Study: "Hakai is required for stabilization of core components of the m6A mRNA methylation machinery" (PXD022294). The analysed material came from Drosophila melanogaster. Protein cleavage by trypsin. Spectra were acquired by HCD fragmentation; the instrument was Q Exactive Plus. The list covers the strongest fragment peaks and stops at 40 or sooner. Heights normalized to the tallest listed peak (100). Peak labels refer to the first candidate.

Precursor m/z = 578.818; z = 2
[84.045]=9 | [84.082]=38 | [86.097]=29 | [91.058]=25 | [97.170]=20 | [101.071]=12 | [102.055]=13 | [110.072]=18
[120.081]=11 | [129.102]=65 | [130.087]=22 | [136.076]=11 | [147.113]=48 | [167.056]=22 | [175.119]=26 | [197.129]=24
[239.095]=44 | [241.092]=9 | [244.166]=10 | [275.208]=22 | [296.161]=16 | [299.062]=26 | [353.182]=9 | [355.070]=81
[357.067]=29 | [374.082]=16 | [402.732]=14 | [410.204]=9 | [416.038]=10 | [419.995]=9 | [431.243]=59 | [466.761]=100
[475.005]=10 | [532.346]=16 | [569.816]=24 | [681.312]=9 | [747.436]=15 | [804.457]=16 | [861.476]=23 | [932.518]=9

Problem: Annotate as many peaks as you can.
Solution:
84.045: a1
84.082: K-17 immonium
86.097: L/I immonium
101.071: Q immonium
129.102: y1-18
130.087: y1-17
147.113: y1
197.129: a2
275.208: y2
296.161: b3
353.182: b4
402.732: y8^2
410.204: b5
431.243: y9^2
466.761: y10^2
532.346: y5
569.816: p-18^2
747.436: y7
804.457: y8
861.476: y9
932.518: y10

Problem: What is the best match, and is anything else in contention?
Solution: [Gln->pyro-Glu]-QIAGGSQSGLKK 99%

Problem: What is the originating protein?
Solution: RE33408p (egl, Q7YU43), residues 48 to 59.

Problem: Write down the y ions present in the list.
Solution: y1, y2, y5, y7, y8, y9 and y10.